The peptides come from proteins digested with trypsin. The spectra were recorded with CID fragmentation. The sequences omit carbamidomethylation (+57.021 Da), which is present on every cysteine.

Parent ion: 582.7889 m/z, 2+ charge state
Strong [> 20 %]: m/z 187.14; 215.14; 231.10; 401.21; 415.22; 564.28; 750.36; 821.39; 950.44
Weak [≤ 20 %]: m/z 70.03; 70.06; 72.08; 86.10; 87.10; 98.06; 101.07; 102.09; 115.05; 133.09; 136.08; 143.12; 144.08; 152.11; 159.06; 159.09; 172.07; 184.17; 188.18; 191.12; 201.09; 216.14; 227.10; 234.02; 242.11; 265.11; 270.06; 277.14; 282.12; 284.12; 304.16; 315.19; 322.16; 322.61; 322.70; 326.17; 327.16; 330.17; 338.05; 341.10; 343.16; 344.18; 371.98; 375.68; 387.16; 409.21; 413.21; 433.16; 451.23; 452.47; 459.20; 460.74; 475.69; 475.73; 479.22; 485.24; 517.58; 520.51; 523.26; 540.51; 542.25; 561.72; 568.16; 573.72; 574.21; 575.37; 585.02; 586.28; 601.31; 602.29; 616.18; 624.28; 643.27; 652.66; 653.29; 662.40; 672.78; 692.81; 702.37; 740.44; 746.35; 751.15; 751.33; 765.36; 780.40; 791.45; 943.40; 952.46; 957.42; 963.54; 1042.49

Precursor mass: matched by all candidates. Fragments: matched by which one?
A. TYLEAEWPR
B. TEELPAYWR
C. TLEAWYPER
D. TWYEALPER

C = TLEAWYPER. Per candidate, the matched b and y ions number 1 for A, 1 for B, 12 for C and 2 for D.

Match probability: 0.99
Peak annotations: y2 at 304.16, y3 at 401.21, y4 at 564.28, y5 at 750.36, y5++ at 375.68, y6 at 821.39, y7 at 950.44, y7++ at 475.73, b2 at 215.14, b3 at 344.18, b4 at 415.22, b5 at 601.31, y8-H2O++ at 523.26, b3-H2O at 326.17, b6-H2O at 746.35, a2 at 187.14, EA internal at 201.09, P immonium at 70.06, L/I immonium at 86.10, Y immonium at 136.08